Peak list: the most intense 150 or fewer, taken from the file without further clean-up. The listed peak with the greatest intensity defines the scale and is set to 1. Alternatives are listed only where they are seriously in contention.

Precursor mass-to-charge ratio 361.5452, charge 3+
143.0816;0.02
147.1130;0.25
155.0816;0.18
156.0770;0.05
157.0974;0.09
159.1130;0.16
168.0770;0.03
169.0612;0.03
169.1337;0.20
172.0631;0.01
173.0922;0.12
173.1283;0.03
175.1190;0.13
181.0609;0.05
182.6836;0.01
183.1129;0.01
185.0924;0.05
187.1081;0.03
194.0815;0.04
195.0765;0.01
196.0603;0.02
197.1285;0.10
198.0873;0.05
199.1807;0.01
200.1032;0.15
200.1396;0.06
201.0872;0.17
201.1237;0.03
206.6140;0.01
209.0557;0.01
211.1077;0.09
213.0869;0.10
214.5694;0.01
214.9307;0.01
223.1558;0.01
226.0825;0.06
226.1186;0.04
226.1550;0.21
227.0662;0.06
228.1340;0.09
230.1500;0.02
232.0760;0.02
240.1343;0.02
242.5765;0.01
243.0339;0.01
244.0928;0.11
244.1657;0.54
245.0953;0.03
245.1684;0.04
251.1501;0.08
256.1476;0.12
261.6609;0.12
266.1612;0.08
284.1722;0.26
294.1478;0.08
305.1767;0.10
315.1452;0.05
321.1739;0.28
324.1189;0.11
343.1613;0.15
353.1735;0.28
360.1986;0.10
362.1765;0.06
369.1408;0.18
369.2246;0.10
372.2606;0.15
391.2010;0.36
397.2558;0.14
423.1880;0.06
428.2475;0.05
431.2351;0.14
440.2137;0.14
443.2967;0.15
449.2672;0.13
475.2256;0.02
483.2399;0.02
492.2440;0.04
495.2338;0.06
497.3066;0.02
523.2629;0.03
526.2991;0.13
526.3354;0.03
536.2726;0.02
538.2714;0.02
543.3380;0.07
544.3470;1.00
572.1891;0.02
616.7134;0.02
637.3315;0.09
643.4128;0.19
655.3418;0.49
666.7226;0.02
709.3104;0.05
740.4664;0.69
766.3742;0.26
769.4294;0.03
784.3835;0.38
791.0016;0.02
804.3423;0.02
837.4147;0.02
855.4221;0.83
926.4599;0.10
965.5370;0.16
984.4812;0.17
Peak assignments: 147.1130 y1, 200.1396 a2, 211.1077 b2-NH3, 226.1550 y2-H2O, 228.1340 b2, 244.1657 y2, 245.1684 y2 iso1, 343.1613 b3, 372.2606 y3, 423.1880 b4-NH3, 428.2475 y8^2, 440.2137 b4, 443.2967 y4, 497.3066 internal PVTAK, 526.3354 y5-H2O, 544.3470 y5, 643.4128 y6, 740.4664 y7, 965.5370 y9-H2O
ID: VQDPVTAKPK
Estimated probability: 99%
Competing matches: none found
Molecular formula: C48H83N13O15
Theoretical neutral mass: 1081.6132 Da
Bonds covered: 8 of 9
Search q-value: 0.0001
Organism: Mus musculus
Precursor neutral mass: 1081.614 Da
Order not shown by the fragments: V1-Q2

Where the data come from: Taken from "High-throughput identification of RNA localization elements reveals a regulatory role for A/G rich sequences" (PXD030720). The sample originates from Mus musculus. Sample conditions: material: RNA pull-down eluate from differentiated neuronal cell lysate; extract: desthiobiotinylated RNA affinity purification. Protease: trypsin. The instrument was Q Exactive HF. Multiply charged fragments may be listed at their singly charged m/z, since the data were charge-deconvoluted.